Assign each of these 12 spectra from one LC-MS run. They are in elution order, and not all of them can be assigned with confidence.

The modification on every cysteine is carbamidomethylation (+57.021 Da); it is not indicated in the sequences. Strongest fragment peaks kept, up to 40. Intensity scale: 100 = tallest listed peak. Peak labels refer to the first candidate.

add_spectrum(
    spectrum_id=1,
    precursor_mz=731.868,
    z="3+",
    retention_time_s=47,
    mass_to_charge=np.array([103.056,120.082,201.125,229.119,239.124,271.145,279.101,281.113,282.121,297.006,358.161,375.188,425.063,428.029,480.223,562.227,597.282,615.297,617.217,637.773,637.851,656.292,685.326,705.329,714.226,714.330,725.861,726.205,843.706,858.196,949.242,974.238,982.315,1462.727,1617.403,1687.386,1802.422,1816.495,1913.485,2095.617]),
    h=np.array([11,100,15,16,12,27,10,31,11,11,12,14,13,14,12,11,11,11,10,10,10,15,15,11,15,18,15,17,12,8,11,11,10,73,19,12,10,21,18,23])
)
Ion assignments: no assignments
Top hit: unknown
Observed mass: 2192.582 Da

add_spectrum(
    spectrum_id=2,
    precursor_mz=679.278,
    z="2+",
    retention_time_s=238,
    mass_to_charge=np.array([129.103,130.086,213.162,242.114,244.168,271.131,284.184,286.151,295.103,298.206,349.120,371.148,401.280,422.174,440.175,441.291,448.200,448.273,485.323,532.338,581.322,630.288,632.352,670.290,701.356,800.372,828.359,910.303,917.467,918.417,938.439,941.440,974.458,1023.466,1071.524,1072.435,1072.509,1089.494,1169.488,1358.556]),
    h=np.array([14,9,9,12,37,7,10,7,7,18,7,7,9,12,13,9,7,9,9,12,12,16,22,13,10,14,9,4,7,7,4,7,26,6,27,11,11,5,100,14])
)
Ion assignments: no assignments
Top hit: unassigned
Observed mass: 1356.541 Da

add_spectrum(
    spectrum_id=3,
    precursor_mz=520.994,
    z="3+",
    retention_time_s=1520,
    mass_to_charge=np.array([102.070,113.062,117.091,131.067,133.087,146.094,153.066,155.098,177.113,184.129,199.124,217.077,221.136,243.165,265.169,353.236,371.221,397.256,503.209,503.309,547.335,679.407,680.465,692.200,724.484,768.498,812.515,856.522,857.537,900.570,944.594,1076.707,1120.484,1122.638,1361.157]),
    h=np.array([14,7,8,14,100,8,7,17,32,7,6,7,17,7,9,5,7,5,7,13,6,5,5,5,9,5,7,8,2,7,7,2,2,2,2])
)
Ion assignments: no assignments
Top hit: unassigned
Observed mass: 1559.960 Da

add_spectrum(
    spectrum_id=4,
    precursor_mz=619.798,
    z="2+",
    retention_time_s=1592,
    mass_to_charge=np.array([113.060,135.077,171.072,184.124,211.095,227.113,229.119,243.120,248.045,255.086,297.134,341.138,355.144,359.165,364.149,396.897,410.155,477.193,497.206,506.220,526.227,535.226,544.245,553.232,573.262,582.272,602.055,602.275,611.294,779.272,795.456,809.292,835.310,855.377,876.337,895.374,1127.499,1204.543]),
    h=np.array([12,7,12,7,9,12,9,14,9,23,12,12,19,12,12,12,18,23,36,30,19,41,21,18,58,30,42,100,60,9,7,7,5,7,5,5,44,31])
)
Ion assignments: no assignments
Top hit: unassigned
Observed mass: 1237.581 Da

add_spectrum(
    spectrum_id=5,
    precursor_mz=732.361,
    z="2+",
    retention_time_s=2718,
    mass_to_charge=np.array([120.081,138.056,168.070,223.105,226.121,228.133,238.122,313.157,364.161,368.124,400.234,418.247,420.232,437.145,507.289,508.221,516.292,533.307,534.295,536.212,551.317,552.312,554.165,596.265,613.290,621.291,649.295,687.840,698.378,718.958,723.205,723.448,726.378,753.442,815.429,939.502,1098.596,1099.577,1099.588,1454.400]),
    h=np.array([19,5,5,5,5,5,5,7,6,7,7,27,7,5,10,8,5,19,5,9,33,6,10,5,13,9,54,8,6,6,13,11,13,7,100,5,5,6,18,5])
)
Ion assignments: no assignments
Top hit: no reliable match
Observed mass: 1462.707 Da

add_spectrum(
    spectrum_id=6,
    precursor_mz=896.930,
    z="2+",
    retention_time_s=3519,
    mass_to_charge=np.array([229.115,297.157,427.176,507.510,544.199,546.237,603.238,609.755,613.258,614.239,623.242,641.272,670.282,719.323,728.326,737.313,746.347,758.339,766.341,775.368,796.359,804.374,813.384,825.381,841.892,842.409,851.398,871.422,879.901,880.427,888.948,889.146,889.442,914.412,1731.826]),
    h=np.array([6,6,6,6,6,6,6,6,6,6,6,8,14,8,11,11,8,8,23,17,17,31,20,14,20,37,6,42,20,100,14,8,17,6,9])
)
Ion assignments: no assignments
Top hit: none found
Observed mass: 1791.845 Da

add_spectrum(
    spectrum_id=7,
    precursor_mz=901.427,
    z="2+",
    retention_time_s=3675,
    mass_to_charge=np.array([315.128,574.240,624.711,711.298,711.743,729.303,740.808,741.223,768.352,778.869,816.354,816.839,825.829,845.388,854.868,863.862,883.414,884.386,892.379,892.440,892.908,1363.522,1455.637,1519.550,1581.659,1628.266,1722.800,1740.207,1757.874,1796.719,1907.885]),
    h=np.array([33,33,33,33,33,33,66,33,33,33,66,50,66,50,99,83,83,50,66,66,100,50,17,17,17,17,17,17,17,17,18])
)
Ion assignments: no assignments
Top hit: no confident match
Observed mass: 1800.839 Da

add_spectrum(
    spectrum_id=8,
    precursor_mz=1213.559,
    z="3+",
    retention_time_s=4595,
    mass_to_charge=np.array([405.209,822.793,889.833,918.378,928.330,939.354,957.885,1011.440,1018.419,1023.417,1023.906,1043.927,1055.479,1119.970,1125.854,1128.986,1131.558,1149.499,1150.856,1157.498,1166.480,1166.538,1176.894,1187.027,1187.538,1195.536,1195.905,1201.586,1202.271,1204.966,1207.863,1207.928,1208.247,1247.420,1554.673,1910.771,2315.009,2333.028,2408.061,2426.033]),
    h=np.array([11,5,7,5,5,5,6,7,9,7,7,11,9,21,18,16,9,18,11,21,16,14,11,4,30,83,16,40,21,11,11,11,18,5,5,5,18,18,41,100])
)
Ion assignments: no assignments
Top hit: not identified
Observed mass: 3637.655 Da

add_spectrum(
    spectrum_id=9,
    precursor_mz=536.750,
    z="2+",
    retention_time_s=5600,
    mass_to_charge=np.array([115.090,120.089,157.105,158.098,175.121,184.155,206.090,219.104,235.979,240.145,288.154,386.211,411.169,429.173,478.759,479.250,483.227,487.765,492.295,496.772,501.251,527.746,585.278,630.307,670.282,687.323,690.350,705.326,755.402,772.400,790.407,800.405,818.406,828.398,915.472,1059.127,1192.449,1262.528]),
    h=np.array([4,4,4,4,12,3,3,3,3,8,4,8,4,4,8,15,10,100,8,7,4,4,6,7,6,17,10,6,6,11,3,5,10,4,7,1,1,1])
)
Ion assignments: no assignments
Top hit: no reliable match
Observed mass: 1071.485 Da

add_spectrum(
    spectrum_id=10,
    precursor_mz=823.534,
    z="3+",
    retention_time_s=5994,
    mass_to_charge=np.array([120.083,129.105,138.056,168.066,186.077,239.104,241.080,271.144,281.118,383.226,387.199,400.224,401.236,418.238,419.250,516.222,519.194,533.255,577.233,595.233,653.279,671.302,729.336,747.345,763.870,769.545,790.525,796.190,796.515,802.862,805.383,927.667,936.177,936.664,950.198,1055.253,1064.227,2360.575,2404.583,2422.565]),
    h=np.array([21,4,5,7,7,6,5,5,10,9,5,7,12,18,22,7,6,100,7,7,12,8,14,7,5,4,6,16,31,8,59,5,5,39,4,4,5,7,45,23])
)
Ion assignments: no assignments
Top hit: no reliable match
Observed mass: 2467.580 Da

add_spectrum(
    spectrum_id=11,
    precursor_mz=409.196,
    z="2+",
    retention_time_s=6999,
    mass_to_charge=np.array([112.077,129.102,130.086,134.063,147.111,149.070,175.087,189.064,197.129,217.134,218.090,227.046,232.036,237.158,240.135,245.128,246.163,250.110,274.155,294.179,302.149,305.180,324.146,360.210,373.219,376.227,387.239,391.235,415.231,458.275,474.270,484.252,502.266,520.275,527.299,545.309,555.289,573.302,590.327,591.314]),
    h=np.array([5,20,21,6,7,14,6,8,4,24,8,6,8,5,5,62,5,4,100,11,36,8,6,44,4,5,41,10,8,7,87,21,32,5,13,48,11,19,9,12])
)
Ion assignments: no assignments
Top hit: no peptide assigned
Observed mass: 816.377 Da

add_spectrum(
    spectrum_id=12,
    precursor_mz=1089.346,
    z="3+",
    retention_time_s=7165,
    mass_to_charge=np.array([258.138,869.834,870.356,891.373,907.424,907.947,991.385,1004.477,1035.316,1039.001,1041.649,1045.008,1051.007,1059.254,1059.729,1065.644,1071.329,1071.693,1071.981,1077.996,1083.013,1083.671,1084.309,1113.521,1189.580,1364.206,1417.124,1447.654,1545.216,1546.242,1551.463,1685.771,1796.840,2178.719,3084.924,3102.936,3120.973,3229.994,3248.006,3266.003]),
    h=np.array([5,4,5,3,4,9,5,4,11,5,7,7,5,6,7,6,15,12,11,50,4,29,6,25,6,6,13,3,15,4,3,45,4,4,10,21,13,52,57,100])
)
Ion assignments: no assignments
Top hit: no peptide assigned
Observed mass: 3265.016 Da

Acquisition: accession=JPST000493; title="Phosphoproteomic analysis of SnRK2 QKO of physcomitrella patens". Digestion protease: trypsin. Data were collected on TripleTOF 5600.